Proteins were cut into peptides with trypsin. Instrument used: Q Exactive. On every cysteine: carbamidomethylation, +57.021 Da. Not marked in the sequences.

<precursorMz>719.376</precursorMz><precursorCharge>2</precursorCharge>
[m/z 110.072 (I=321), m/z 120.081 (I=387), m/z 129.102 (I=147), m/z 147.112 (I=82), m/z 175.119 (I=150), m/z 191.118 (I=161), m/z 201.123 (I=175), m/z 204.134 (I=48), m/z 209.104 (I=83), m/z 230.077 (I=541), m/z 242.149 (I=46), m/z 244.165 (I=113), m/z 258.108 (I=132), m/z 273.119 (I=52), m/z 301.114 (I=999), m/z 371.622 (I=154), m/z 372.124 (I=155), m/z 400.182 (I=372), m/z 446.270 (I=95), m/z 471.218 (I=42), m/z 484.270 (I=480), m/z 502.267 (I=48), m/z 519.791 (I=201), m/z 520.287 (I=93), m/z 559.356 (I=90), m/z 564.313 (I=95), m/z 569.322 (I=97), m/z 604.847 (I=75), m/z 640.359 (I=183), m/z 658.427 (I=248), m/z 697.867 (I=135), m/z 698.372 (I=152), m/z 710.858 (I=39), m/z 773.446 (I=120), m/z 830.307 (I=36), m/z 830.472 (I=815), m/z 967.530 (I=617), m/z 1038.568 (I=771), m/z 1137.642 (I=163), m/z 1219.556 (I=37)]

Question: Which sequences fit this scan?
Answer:
* [Carbamyl]-DAAVAHGDVLSAIR (prob. 0.90)

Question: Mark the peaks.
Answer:
  110.072 imm. H
  175.119 y1+
  201.123 int. LS
  209.104 int. AH
  230.077 b2+
  242.149 int. AAV
  273.119 a3+
  301.114 b3+
  400.182 b4+
  446.270 y4+
  471.218 b5+
  484.270 y9++
  519.791 y10++
  559.356 y5+
  569.322 y11++
  640.359 y13++
  658.427 y6+
  710.858 precursor-NH3++
  773.446 y7+
  830.472 y8+
  967.530 y9+
  1038.568 y10+
  1137.642 y11+

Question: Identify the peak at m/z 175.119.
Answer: Identity of m/z 175.119: y1+ - the last residue (R), charge 1+.

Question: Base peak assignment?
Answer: m/z 301.114 represents b3+, namely the first 3 residues (DAA), charge 1+.

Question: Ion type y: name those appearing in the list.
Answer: y1, y4, y5, y6, y7, y8, y9, y10, y11 and y13.

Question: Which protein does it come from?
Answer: RNA binding protein (SHCRBa_261_O20_R_230, A0A059PZ64, Saccharum hybrid), residues 115 to 128.